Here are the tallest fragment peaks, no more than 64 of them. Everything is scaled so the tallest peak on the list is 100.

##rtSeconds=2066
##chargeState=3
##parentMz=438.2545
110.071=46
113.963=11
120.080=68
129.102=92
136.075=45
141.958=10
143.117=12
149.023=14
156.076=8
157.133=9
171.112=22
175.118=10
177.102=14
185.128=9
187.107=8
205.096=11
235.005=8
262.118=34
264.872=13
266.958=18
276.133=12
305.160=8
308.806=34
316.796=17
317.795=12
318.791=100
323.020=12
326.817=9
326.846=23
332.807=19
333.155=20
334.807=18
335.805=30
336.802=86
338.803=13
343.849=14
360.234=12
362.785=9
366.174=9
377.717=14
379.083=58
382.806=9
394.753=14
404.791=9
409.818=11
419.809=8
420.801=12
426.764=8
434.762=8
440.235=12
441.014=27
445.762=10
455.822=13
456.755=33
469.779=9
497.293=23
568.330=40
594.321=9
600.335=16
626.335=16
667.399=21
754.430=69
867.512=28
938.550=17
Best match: LGGFALSVAHGRK (0.99)
Modified residues: none
Matched intensity: 39%
Cleavages seen: 9 of 12
Source protein: Tyrosine-protein kinase SYK (SYK, P43405)
Peak assignments:
H immonium: 110.07
F immonium: 120.08
y1-H2O: 129.10
a2: 143.12
b2: 171.11
int. GGF: 262.12
int. GFA: 276.13
int. GGFA: 333.16
y3: 360.23
y7 2+: 377.72
y9 2+: 469.78
y4: 497.29
y5: 568.33
y12 2+: 600.34
y6: 667.40
y7: 754.43
y8: 867.51
y9: 938.55

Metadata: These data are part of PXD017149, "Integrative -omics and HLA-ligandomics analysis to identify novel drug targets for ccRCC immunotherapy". Sample species: Homo sapiens. The sample: material: tumor tissue; clinical group: clear cell renal cell carcinoma; extract: HLA class II peptides (Tü39 and L243 immunoprecipitation). Undigested sample; no protease applied. Fragmentation: HCD; instrument: LTQ Orbitrap.